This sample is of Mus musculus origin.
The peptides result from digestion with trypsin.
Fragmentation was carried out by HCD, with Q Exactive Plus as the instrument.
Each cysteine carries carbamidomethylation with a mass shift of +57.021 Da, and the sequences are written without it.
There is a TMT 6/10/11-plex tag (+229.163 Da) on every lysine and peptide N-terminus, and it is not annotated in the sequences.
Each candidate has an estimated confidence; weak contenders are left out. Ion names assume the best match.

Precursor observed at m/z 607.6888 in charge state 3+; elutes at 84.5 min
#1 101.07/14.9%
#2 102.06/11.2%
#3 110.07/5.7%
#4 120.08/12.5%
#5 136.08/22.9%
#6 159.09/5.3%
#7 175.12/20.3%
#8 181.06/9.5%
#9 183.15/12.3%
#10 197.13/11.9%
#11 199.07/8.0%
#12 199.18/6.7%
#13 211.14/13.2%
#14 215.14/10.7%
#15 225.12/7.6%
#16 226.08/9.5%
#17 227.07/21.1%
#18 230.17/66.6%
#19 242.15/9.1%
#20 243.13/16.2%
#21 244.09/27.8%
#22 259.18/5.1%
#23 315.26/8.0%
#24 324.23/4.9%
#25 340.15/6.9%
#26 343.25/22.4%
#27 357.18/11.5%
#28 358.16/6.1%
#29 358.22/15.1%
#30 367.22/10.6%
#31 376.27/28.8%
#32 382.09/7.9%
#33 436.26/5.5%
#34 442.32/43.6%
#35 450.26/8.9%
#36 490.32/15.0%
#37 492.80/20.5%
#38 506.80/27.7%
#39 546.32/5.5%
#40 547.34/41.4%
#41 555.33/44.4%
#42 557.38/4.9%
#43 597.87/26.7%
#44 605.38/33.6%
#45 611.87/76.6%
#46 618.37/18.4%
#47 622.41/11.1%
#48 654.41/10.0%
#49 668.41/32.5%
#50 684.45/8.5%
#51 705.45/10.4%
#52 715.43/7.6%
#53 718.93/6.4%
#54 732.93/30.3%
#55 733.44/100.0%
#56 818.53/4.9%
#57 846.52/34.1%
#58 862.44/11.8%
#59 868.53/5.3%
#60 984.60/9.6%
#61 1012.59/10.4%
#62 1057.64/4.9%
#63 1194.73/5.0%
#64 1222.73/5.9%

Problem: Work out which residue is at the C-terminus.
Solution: Lysine, i.e. K.

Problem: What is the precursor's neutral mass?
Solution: 1820.045 Da [(m/z − 1.00728) × 3].

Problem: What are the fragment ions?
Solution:
376.27,y1
490.32,y2
547.34,y3
618.37,y4
862.44,y6
343.25,b1
442.32,b2
605.38,b3
733.44,b4
846.52,b5
715.43,b4-H2O
315.26,a1
705.45,a4
818.53,a5
244.09,internal DAG
340.15,internal IED-H2O
358.16,internal IED
101.07,immonium Q
102.06,immonium E
136.08,immonium Y
230.17,cleaved tag

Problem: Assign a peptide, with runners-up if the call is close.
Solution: LVYQIIEDAGNK, 0.99

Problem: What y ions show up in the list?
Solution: y1, y2, y3, y4 and y6.

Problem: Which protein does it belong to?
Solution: DNA-directed RNA polymerase III subunit RPC6 (Polr3f, Q921X6), residues 94 to 105.

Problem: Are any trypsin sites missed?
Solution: The peptide contains none.

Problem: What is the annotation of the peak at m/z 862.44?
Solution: mz=862.44; ion=y6; description=the last 6 residues (EDAGNK), charge 1+